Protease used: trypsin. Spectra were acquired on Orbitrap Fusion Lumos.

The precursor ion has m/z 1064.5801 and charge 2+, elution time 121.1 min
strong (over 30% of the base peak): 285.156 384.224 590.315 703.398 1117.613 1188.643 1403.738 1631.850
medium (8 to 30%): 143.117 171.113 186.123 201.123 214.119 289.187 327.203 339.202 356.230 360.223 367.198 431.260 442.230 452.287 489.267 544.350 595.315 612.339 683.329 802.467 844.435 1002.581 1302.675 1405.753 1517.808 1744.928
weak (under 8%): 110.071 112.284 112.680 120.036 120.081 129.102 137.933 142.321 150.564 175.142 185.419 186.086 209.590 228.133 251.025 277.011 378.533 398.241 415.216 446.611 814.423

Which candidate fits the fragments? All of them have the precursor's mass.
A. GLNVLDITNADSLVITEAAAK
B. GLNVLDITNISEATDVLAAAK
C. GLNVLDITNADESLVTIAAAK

Which one? A, GLNVLDITNADSLVITEAAAK. b and y ion matches: 16 for A, 11 for B and 13 for C.

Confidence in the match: very high
Interpreted peaks: 129.10 y1-H2O, 143.12 a2, 171.11 b2, 186.09 int NA, 186.12 int NV-CO, 201.12 y2-NH3, 214.12 int NV, 228.13 int LN, 285.16 b3, 289.19 y3, 327.20 int LNV, 356.23 a4, 360.22 y4, 367.20 b4-NH3, 384.22 b4, 415.22 int DSLV, 442.23 int NVLD, 489.27 y5, 590.32 y6, 612.34 b6, 703.40 y7, 802.47 y8, 1002.58 y10, 1117.61 y11, 1188.64 y12, 1403.74 y14, 1631.85 y16, 1744.93 y17